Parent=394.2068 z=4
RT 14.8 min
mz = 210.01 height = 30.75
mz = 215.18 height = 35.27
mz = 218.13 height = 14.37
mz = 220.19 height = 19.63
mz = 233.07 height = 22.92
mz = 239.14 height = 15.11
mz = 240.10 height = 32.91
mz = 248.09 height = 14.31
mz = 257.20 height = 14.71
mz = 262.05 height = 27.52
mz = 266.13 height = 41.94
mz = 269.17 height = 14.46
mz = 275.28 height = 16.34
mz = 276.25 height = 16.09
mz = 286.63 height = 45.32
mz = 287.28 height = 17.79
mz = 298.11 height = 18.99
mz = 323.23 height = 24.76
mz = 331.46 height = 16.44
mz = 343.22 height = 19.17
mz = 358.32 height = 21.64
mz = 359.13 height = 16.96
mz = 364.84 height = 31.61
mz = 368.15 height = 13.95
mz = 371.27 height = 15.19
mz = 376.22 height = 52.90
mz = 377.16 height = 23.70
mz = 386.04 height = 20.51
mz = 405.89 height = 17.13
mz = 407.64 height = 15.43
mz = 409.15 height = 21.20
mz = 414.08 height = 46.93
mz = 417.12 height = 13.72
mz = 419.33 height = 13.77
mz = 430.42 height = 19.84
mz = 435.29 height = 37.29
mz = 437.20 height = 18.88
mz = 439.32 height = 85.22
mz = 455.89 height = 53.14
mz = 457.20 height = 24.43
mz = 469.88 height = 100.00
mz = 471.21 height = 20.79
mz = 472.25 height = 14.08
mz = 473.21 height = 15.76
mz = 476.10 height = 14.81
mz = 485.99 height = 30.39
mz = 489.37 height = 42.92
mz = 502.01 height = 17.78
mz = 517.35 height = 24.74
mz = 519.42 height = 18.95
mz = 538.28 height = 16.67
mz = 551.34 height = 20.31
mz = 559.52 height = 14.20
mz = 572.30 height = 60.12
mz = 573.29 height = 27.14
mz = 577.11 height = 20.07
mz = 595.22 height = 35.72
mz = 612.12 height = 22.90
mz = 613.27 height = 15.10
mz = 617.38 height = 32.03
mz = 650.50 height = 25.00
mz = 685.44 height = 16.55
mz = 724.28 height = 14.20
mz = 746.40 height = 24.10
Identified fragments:
* 239.14 = b3-H2O+
* 240.10 = b3-NH3+
* 257.20 = b3+
* 262.05 = y2+
* 358.32 = b7++
* 368.15 = b4-H2O+
* 376.22 = y3+
* 430.42 = y7++
* 457.20 = b5+
* 489.37 = y4+
* 559.52 = y9++
* 595.22 = y10++
* 617.38 = y5+
* 746.40 = y6+
Interpretation: AGKEAEELEKINDK
Posterior probability: 99%
Competing matches: none close
Molecular formula: C66H112N18O26
Matched intensity: 22%
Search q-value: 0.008
Protein: Myosin-4 (unc-54, P02566)
Measured neutral mass: 1572.798 Da
Order taken from the database: A1-K3, D13-K14

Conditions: Species: Caenorhabditis elegans. The sample: strain: N2; genotype: wild type; material: whole worms; time: young adult; extract: amyloid enrichment (water-recovered, NaCl-precipitated insoluble fraction). Proteins were digested with trypsin. Instrument: Orbitrap Fusion Lumos (fragmentation by HCD). Low-resolution MS/MS; allow 0.5 m/z on fragment masses.